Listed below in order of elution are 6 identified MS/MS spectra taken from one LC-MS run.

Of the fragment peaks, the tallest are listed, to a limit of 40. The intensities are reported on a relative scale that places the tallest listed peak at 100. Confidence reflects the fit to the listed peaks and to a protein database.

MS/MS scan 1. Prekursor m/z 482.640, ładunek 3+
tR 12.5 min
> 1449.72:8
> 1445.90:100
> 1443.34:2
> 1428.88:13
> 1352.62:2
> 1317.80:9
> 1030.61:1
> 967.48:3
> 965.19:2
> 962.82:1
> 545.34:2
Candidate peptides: {"KLRFVEKEIRK": "highly likely"}
Share of listed intensity explained: 78%
Fragment ions: y10 = 1317.80, b4 = 545.34, b8 = 1030.61, p = 1445.90

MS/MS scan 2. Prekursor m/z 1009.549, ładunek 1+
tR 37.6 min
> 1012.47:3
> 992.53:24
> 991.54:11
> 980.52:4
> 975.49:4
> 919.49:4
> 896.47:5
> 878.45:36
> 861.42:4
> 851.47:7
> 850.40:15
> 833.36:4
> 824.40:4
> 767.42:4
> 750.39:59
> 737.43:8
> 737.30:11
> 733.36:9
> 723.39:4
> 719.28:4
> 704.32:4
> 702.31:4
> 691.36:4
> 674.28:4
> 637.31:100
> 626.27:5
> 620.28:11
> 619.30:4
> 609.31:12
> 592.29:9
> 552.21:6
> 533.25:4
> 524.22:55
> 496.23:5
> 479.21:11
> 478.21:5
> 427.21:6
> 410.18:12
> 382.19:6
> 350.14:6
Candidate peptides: {"SANHNILQI": "almost certain"}
Share of listed intensity explained: 68%
Fragment ions: y6 = 737.43, y7 = 851.47, b4 = 410.18, b5 = 524.22, b6 = 637.31, b7 = 750.39, b8 = 878.45, b6-H2O = 619.30, b6-NH3 = 620.28, b7-NH3 = 733.36, b8-NH3 = 861.42, a4 = 382.19, a5 = 496.23, a6 = 609.31, p-H2O = 991.54

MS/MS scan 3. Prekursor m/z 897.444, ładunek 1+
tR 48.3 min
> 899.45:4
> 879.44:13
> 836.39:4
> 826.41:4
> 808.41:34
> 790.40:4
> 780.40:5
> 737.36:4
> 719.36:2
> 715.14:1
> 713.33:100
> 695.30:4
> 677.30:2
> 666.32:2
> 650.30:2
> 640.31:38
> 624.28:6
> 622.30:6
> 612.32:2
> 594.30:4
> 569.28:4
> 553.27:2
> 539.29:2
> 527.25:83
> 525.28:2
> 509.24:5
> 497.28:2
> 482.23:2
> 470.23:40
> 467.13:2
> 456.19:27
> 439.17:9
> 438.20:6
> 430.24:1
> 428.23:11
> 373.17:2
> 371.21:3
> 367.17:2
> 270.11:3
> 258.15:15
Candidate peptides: {"ALWGPDPAA": "almost certain"}
Share of listed intensity explained: 87%
Fragment ions: y3 = 258.15, y4 = 373.17, y5 = 470.23, y6 = 527.25, y7 = 713.33, y8 = 826.41, b3 = 371.21, b4 = 428.23, b5 = 525.28, b6 = 640.31, b7 = 737.36, b8 = 808.41, y6-H2O = 509.24, b6-H2O = 622.30, b7-H2O = 719.36, b8-H2O = 790.40, a6 = 612.32, a8 = 780.40, p-H2O = 879.44, internal GPD = 270.11, internal GPDP = 367.17, internal WGPD = 456.19

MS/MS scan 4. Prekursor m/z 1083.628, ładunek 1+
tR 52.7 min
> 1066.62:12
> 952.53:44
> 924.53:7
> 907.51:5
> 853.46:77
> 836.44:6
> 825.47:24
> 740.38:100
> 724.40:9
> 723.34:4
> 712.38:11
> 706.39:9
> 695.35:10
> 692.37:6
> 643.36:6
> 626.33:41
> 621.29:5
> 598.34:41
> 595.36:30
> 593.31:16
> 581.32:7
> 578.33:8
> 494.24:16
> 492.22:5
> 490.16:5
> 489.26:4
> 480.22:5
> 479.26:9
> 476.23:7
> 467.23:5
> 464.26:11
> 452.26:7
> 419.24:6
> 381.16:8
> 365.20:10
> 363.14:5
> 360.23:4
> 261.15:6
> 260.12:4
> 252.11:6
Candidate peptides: {"FLVEHNLVL": "almost certain"}
Share of listed intensity explained: 83%
Fragment ions: y5 = 595.36, y6 = 724.40, b3 = 360.23, b5 = 626.33, b6 = 740.38, b7 = 853.46, b8 = 952.53, y5-NH3 = 578.33, y6-H2O = 706.39, b6-NH3 = 723.34, b7-NH3 = 836.44, a5 = 598.34, a6 = 712.38, a7 = 825.47, a8 = 924.53, p-NH3 = 1066.62, internal HN = 252.11, internal EHN-H2O = 363.14, internal HNL = 365.20, internal EHN = 381.16, internal HNLV = 464.26, internal LVEH = 479.26, internal VEHN = 480.22, internal EHNL = 494.24

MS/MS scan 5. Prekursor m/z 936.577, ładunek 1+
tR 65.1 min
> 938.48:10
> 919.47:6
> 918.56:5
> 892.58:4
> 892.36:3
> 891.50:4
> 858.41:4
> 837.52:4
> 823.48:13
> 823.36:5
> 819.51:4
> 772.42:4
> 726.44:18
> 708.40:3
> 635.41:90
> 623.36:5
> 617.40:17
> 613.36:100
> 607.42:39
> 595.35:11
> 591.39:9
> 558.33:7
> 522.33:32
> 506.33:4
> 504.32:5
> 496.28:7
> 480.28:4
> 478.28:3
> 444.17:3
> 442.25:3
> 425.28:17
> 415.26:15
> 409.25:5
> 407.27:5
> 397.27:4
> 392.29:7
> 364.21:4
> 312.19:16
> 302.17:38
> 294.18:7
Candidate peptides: {"IPIPTLPSV": "almost certain"}
Share of listed intensity explained: 80%
Fragment ions: y3 = 302.17, y4 = 415.26, y6 = 613.36, y7 = 726.44, y8 = 823.48, b5 = 522.33, b6 = 635.41, b8 = 819.51, y6-H2O = 595.35, b5-H2O = 504.32, b6-H2O = 617.40, a6 = 607.42, p-H2O = 918.56, internal IPT-H2O = 294.18, internal IPT = 312.19, internal PIPT = 409.25, internal IPTL = 425.28, internal PTLPS = 496.28

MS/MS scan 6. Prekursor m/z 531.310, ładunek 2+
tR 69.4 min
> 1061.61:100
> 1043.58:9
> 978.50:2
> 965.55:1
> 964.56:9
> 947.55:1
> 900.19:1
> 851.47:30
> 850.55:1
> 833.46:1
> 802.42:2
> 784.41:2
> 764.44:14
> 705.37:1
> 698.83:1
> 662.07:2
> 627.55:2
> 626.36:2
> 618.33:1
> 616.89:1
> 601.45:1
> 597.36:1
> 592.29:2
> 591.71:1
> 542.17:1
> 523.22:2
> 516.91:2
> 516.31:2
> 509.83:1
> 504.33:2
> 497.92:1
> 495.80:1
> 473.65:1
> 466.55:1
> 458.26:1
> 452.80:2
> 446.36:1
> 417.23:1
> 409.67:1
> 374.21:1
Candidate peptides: {"PLSPYLMLK": "almost certain"}
Share of listed intensity explained: 77%
Fragment ions: y4 = 504.33, y6 = 764.44, y7 = 851.47, y8 = 964.56, b7 = 802.42, y3-NH3 = 374.21, y7-H2O = 833.46, y7-H2O++ = 417.23, y8-NH3 = 947.55, b7-H2O = 784.41, p = 1061.61, internal PYLML = 618.33, y8 isotope = 965.55

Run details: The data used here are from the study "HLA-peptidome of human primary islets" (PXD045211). Source species: Homo sapiens. Sample conditions: material: pancreatic islets; clinical group: non-diabetic donor; treatment: none (untreated); extract: HLA class I-bound peptides (W6/32 immunoprecipitation). The analysis was done without digesting the sample with a protease. These spectra were measured on timsTOF SCP.